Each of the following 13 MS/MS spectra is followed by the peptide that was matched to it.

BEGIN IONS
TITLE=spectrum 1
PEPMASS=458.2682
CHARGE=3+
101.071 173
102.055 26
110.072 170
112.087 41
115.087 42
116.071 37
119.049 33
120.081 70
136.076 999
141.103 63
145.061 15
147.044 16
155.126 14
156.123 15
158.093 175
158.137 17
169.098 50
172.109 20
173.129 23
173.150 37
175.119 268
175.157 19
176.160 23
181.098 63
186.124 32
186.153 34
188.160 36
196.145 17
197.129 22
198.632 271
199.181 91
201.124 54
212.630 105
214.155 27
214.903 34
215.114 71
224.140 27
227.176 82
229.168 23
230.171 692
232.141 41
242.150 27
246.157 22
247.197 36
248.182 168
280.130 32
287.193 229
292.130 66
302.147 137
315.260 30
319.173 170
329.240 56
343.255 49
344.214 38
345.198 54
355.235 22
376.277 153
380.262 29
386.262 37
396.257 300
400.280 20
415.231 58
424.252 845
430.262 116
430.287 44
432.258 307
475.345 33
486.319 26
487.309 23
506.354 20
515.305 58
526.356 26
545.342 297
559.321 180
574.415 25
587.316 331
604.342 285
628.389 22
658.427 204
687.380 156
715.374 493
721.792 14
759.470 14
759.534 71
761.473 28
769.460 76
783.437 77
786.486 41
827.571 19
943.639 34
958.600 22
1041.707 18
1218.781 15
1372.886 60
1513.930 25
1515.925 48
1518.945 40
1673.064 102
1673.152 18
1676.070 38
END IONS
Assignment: (+229.16)-GHYQLLLSGR [99%]
Peak assignments: 175.119 [y1], 232.141 [y2], 319.173 [y3], 432.258 [y4], 545.342 [y5], 658.427 [y6], 786.486 [y7], 287.193 [b1], 424.252 [b2], 212.630 [b2^2], 587.316 [b3], 715.374 [b4], 158.093 [y1-NH3], 215.114 [y2-NH3], 302.147 [y3-NH3], 415.231 [y4-NH3], 769.460 [y7-NH3], 396.257 [a2], 559.321 [a3], 687.380 [a4], 145.061 [internal SG], 173.129 [internal LS-CO], 199.181 [internal LL-CO], 201.124 [internal LS], 214.155 [internal QL-CO], 227.176 [internal LL], 242.150 [internal QL], 292.130 [internal YQ], 355.235 [internal QLL], 101.071 [imm(Q)], 110.072 [imm(H)], 112.087 [imm(R-NH3)], 136.076 [imm(Y)], 230.171 [intact tag]

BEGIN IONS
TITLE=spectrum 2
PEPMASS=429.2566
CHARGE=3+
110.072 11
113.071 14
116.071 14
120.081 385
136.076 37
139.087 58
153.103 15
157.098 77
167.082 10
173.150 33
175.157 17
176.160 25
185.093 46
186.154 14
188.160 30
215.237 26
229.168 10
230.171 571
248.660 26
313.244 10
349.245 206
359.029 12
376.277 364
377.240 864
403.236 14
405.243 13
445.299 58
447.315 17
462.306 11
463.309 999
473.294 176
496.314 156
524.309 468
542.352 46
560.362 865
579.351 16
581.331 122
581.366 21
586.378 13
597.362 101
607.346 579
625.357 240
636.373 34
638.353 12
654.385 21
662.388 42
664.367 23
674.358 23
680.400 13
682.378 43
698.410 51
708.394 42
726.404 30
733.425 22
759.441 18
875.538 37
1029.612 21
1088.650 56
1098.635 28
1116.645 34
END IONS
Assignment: (+229.16)-FFTTPSK(+229.16) [99%]
Peak assignments: 376.277 [y1], 463.309 [y2], 560.362 [y3], 377.240 [b1], 524.309 [b2], 625.357 [b3], 726.404 [b4], 445.299 [y2-H2O], 542.352 [y3-H2O], 607.346 [b3-H2O], 708.394 [b4-H2O], 349.245 [a1], 496.314 [a2], 597.362 [a3], 698.410 [a4], 157.098 [internal PS-CO], 167.082 [internal PS-H2O], 185.093 [internal PS], 120.081 [imm(F)], 230.171 [intact tag]

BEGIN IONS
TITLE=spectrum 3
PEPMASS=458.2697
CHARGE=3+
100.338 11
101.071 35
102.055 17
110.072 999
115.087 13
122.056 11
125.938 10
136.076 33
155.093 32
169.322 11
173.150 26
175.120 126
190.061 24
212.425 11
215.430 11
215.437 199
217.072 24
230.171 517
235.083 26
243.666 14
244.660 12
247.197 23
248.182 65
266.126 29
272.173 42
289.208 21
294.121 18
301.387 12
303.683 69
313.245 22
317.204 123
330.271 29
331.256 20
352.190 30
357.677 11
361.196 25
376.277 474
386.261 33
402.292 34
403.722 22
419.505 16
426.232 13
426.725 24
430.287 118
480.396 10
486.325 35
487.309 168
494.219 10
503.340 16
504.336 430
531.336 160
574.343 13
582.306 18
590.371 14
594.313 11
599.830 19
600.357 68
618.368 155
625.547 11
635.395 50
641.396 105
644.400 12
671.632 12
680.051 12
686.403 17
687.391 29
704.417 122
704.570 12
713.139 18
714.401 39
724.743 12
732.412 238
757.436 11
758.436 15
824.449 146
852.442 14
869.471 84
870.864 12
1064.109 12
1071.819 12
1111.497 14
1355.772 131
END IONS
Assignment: (+229.16)-SLTSNHQK(+229.16) [99%]
Peak assignments: 376.277 [y1], 504.336 [y2], 641.396 [y3], 317.204 [b1], 430.287 [b2], 531.336 [b3], 618.368 [b4], 732.412 [b5], 869.471 [b6], 486.325 [y2-H2O], 487.309 [y2-NH3], 600.357 [b4-H2O], 714.401 [b5-H2O], 852.442 [b6-NH3], 426.232 [b6-H2O^2], 426.725 [b6-NH3^2], 289.208 [a1], 402.292 [a2], 503.340 [a3], 590.371 [a4], 704.417 [a5], 266.126 [internal HQ], 101.071 [imm(Q)], 110.072 [imm(H)], 230.171 [intact tag]

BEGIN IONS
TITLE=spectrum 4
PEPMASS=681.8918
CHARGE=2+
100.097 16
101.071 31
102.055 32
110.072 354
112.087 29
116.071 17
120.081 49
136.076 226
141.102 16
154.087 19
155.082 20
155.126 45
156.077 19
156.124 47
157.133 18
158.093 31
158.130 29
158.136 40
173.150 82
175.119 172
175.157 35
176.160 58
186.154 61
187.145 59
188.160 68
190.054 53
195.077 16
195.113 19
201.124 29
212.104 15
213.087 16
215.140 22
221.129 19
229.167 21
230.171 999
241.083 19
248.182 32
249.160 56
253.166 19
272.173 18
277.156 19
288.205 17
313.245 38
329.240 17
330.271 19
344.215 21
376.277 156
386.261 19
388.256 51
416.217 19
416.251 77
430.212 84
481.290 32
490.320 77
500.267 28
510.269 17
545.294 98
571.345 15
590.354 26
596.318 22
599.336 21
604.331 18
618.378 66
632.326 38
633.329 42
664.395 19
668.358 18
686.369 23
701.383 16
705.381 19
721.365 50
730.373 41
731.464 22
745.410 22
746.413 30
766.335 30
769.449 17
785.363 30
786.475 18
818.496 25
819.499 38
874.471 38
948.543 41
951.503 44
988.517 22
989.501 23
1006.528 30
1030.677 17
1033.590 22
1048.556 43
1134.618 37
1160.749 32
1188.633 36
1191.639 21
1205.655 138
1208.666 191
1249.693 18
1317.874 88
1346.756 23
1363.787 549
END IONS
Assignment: (+229.16)-WESLQNK(+229.16) [90%]
Peak assignments: 376.277 [y1], 490.320 [y2], 618.378 [y3], 731.464 [y4], 818.496 [y5], 416.251 [b1], 545.294 [b2], 632.326 [b3], 745.410 [b4], 388.256 [a1], 604.331 [a3], 101.071 [imm(Q)], 102.055 [imm(E)], 230.171 [intact tag]

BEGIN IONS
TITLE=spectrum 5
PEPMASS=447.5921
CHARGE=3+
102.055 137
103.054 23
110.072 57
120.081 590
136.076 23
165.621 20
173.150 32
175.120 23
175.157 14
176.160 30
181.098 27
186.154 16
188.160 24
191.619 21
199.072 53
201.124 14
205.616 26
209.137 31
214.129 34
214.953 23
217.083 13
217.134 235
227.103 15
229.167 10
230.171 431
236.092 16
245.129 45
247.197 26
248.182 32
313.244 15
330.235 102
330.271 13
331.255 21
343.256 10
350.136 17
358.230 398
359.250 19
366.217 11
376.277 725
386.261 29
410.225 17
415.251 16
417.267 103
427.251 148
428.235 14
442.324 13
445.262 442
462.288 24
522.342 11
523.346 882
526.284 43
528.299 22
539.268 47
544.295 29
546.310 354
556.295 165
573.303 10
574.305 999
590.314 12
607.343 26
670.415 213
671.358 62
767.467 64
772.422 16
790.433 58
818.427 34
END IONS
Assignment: (+229.16)-QSEPFFK(+229.16) [99%]
Peak assignments: 376.277 [y1], 523.346 [y2], 670.415 [y3], 767.467 [y4], 358.230 [b1], 445.262 [b2], 574.305 [b3], 671.358 [b4], 818.427 [b5], 359.250 [y1-NH3], 427.251 [b2-H2O], 428.235 [b2-NH3], 556.295 [b3-H2O], 330.235 [a1], 417.267 [a2], 546.310 [a3], 790.433 [a5], 199.072 [internal SE-H2O], 217.083 [internal SE], 217.134 [internal PF-CO], 227.103 [internal EP], 245.129 [internal PF], 102.055 [imm(E)], 120.081 [imm(F)], 230.171 [intact tag]

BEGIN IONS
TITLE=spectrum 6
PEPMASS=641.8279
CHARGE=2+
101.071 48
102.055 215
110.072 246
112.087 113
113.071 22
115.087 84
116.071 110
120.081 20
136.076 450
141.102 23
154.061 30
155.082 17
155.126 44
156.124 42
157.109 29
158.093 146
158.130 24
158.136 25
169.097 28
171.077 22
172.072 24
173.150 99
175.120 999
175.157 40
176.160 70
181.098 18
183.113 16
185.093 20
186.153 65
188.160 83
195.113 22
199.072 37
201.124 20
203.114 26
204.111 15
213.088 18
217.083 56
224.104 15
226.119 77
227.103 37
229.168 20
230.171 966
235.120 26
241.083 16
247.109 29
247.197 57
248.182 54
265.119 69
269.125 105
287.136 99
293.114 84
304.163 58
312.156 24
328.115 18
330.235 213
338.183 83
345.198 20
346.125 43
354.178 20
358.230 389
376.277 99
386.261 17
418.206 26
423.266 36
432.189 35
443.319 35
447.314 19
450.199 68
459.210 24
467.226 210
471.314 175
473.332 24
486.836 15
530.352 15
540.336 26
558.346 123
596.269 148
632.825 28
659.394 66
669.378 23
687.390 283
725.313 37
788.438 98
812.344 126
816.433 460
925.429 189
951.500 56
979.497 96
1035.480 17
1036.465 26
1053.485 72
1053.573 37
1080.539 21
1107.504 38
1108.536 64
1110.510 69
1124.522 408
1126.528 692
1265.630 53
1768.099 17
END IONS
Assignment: (+229.16)-QLSEEYER [99%]
Peak assignments: 175.120 [y1], 304.163 [y2], 467.226 [y3], 596.269 [y4], 725.313 [y5], 812.344 [y6], 925.429 [y7], 358.230 [b1], 471.314 [b2], 558.346 [b3], 687.390 [b4], 816.433 [b5], 979.497 [b6], 1108.536 [b7], 157.109 [y1-H2O], 158.093 [y1-NH3], 287.136 [y2-NH3], 450.199 [y3-NH3], 540.336 [b3-H2O], 669.378 [b4-H2O], 330.235 [a1], 443.319 [a2], 530.352 [a3], 659.394 [a4], 788.438 [a5], 951.500 [a6], 1080.539 [a7], 632.825 [precursor-H2O^2], 183.113 [internal LS-H2O], 199.072 [internal SE-H2O], 201.124 [internal LS], 217.083 [internal SE], 265.119 [internal EY-CO], 293.114 [internal EY], 328.115 [internal SEE-H2O], 346.125 [internal SEE], 459.210 [internal LSEE], 101.071 [imm(Q)], 102.055 [imm(E)], 112.087 [imm(R-NH3)], 136.076 [imm(Y)], 230.171 [intact tag]

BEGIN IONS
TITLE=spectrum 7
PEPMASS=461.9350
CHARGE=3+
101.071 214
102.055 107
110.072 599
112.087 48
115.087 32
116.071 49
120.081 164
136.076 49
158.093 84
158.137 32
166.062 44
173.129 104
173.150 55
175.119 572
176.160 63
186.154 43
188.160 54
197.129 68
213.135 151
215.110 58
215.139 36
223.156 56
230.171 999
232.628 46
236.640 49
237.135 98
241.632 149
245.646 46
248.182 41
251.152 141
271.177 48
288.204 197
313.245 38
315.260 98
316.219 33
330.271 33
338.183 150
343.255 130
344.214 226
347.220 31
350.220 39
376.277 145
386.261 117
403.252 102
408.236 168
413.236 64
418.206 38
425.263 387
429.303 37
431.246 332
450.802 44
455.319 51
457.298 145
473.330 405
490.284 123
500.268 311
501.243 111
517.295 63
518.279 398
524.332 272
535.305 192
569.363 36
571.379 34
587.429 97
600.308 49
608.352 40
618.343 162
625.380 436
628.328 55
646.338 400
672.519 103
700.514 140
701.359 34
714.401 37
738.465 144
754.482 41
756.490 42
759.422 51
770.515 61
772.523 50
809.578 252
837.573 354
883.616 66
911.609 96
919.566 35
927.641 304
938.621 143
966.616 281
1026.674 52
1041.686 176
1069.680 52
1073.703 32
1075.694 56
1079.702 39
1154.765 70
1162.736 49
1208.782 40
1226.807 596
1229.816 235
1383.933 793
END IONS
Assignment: (+229.16)-NSSQLTVHLR [99%]
Peak assignments: 175.119 [y1], 288.204 [y2], 425.263 [y3], 213.135 [y3^2], 524.332 [y4], 625.380 [y5], 738.465 [y6], 344.214 [b1], 431.246 [b2], 518.279 [b3], 646.338 [b4], 759.422 [b5], 158.093 [y1-NH3], 271.177 [y2-NH3], 408.236 [y3-NH3], 608.352 [y5-NH3], 413.236 [b2-H2O], 500.268 [b3-H2O], 628.328 [b4-H2O], 316.219 [a1], 403.252 [a2], 490.284 [a3], 618.343 [a4], 338.183 [internal TVH], 350.220 [internal VHL], 101.071 [imm(Q)], 110.072 [imm(H)], 112.087 [imm(R-NH3)], 230.171 [intact tag]

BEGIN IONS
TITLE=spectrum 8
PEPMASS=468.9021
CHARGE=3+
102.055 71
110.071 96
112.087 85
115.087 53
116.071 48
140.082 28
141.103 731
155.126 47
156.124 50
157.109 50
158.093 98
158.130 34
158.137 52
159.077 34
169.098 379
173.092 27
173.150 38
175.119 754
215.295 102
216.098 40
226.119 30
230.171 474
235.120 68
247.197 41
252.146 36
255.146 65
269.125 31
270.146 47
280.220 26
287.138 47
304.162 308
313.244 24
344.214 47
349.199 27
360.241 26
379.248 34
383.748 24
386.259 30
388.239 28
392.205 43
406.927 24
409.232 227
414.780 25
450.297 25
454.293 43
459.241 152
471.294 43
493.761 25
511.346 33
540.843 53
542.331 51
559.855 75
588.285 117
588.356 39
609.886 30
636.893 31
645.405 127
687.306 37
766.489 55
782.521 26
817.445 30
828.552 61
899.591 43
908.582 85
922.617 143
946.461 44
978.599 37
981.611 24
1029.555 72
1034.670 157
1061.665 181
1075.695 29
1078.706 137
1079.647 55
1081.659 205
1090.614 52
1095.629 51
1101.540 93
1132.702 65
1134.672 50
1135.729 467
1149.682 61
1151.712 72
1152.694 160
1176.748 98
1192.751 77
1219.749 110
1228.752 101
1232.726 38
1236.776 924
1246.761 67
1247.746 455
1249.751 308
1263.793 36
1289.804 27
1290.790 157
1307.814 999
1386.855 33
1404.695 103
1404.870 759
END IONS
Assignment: (+229.16)-NDELERDER [90%]
Peak assignments: 175.119 [y1], 304.162 [y2], 946.461 [y7], 344.214 [b1], 459.241 [b2], 588.285 [b3], 493.761 [b6^2], 1101.540 [b7], 157.109 [y1-H2O], 158.093 [y1-NH3], 287.138 [y2-NH3], 687.306 [y5-NH3], 1404.695 [precursor], 102.055 [imm(E)], 112.087 [imm(R-NH3)], 230.171 [intact tag]

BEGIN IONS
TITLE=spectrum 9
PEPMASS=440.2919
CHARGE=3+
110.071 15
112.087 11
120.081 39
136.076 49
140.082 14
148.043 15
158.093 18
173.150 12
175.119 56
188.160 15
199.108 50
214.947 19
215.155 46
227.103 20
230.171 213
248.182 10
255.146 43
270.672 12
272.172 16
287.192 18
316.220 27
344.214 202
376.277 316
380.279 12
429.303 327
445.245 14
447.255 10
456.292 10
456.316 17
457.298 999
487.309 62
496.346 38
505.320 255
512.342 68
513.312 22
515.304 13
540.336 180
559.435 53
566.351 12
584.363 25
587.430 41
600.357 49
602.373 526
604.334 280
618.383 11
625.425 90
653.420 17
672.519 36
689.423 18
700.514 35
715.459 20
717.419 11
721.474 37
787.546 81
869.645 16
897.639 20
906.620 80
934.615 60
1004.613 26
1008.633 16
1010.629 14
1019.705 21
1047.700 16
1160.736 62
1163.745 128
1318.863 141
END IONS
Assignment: (+229.16)-K(+229.16)LSFLPR [90%]
Peak assignments: 175.119 [y1], 272.172 [y2], 587.430 [b1], 700.514 [b2], 787.546 [b3], 934.615 [b4], 1047.700 [b5], 158.093 [y1-NH3], 255.146 [y2-NH3], 515.304 [y4-NH3], 559.435 [a1], 672.519 [a2], 906.620 [a4], 1019.705 [a5], 1318.863 [precursor], 112.087 [imm(R-NH3)], 120.081 [imm(F)], 230.171 [intact tag]

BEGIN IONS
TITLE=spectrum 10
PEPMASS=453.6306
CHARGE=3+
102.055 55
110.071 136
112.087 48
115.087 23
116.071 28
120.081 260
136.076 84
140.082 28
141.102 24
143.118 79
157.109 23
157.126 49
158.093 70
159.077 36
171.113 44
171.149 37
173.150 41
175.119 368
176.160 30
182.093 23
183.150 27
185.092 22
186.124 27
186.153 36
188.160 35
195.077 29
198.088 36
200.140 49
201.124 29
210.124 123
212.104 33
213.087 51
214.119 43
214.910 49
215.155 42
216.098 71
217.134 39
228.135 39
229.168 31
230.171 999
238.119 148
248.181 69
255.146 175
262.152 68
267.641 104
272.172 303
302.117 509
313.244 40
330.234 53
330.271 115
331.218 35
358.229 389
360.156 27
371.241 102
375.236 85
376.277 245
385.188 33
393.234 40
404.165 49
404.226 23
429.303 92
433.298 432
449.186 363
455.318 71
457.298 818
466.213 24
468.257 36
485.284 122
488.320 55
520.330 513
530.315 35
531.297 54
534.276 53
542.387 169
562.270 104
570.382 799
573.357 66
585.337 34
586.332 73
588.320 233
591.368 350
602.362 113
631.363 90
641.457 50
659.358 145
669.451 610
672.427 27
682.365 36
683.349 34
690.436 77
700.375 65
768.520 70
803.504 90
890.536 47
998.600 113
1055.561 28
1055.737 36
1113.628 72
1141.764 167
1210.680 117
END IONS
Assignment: (+229.16)-QVIVVASGK(+229.16) [99%]
Peak assignments: 376.277 [y1], 433.298 [y2], 520.330 [y3], 591.368 [y4], 690.436 [y5], 358.229 [b1], 457.298 [b2], 570.382 [b3], 669.451 [b4], 768.520 [b5], 573.357 [y4-H2O], 672.427 [y5-H2O], 330.234 [a1], 429.303 [a2], 542.387 [a3], 641.457 [a4], 198.088 [internal ASG-H2O], 216.098 [internal ASG], 230.171 [intact tag]

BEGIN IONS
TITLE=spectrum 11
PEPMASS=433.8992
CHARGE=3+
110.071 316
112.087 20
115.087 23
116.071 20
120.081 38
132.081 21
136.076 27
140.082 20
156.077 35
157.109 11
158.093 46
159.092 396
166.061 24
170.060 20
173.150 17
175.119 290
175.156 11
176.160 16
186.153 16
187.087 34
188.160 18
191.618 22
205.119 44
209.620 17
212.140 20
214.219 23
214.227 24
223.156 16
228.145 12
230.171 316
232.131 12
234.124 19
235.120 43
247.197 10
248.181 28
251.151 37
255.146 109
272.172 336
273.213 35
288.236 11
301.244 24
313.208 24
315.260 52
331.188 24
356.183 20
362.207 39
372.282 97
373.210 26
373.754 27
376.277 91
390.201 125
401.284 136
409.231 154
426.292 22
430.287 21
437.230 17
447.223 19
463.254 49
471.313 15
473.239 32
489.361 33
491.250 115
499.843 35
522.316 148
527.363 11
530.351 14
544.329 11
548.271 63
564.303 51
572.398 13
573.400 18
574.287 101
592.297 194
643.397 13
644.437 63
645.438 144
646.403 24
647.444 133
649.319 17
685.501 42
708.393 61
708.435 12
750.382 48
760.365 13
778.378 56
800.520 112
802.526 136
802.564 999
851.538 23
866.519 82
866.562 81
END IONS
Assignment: (+229.16)-C(+57.02)TTWLHPR [99%]
Peak assignments: 175.119 [y1], 272.172 [y2], 409.231 [y3], 205.119 [y3^2], 522.316 [y4], 708.393 [y5], 390.201 [b1], 491.250 [b2], 592.297 [b3], 778.378 [b4], 157.109 [y1-H2O], 158.093 [y1-NH3], 255.146 [y2-NH3], 473.239 [b2-H2O], 574.287 [b3-H2O], 760.365 [b4-H2O], 362.207 [a1], 463.254 [a2], 564.303 [a3], 750.382 [a4], 223.156 [internal LH-CO], 235.120 [internal HP], 251.151 [internal LH], 437.230 [internal WLH], 110.071 [imm(H)], 112.087 [imm(R-NH3)], 159.092 [imm(W)], 230.171 [intact tag]

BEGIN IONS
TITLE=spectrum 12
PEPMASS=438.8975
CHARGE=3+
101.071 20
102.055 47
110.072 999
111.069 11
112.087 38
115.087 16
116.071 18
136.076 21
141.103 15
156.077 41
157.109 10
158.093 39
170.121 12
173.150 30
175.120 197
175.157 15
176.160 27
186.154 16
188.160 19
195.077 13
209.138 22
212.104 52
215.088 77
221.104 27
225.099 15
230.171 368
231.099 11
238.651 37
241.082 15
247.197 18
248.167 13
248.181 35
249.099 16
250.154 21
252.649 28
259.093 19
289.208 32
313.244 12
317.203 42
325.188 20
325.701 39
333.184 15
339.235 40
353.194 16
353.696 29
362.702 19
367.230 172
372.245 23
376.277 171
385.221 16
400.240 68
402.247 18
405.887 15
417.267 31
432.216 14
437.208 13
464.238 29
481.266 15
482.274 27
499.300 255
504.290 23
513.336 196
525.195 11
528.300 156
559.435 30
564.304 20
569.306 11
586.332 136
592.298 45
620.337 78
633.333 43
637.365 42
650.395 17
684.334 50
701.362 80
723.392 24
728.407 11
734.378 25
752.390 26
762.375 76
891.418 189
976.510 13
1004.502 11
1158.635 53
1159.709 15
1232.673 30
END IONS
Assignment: (+229.16)-SM(+15.99)QHSPNLR [99%]
Peak assignments: 175.120 [y1], 402.247 [y3], 499.300 [y4], 250.154 [y4^2], 586.332 [y5], 723.392 [y6], 317.203 [b1], 464.238 [b2], 592.298 [b3], 157.109 [y1-H2O], 158.093 [y1-NH3], 385.221 [y3-NH3], 482.274 [y4-NH3], 569.306 [y5-NH3], 353.194 [y6-H2O^2], 400.240 [b2-CH4SO], 528.300 [b3-CH4SO], 752.390 [b5-CH4SO], 289.208 [a1], 564.304 [a3], 325.188 [internal PNL], 101.071 [imm(Q)], 110.072 [imm(H)], 112.087 [imm(R-NH3)], 230.171 [intact tag]

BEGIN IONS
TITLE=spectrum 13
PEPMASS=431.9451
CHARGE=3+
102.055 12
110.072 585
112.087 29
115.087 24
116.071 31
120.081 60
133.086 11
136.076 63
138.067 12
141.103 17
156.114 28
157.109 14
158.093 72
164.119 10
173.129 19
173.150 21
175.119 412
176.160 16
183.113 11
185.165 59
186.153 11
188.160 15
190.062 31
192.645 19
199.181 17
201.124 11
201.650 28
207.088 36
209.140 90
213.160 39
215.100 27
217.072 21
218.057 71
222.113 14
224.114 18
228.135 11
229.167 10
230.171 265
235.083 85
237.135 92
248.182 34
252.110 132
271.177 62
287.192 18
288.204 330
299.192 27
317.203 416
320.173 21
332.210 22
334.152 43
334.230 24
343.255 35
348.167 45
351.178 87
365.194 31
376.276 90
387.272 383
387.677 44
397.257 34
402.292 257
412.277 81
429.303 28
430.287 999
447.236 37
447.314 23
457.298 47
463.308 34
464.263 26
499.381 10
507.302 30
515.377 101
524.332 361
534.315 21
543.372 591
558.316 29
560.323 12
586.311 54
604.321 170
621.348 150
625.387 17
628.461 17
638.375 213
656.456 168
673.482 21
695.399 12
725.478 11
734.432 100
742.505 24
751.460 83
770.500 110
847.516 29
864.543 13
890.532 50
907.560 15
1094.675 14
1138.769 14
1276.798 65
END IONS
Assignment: (+229.16)-SIILNHVIR [99%]
Peak assignments: 175.119 [y1], 288.204 [y2], 387.272 [y3], 524.332 [y4], 638.375 [y5], 751.460 [y6], 864.543 [y7], 317.203 [b1], 430.287 [b2], 543.372 [b3], 656.456 [b4], 770.500 [b5], 907.560 [b6], 157.109 [y1-H2O], 158.093 [y1-NH3], 271.177 [y2-NH3], 507.302 [y4-NH3], 621.348 [y5-NH3], 734.432 [y6-NH3], 847.516 [y7-NH3], 412.277 [b2-H2O], 890.532 [b6-NH3], 402.292 [a2], 515.377 [a3], 628.461 [a4], 742.505 [a5], 185.165 [internal VI-CO], 209.140 [internal HV-CO], 213.160 [internal VI], 224.114 [internal NH-CO], 228.135 [internal LN], 237.135 [internal HV], 252.110 [internal NH], 351.178 [internal NHV], 365.194 [internal LNH], 464.263 [internal LNHV], 110.072 [imm(H)], 112.087 [imm(R-NH3)], 230.171 [intact tag]

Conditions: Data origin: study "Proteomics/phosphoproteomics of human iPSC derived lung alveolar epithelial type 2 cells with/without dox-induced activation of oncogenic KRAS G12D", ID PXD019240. Material from Homo sapiens was analysed. Proteins were cut into peptides with trypsin. The instrument in this experiment was Q Exactive HF-X. Processing: isotope clusters collapsed and converted to charge 1; other peaks left as measured.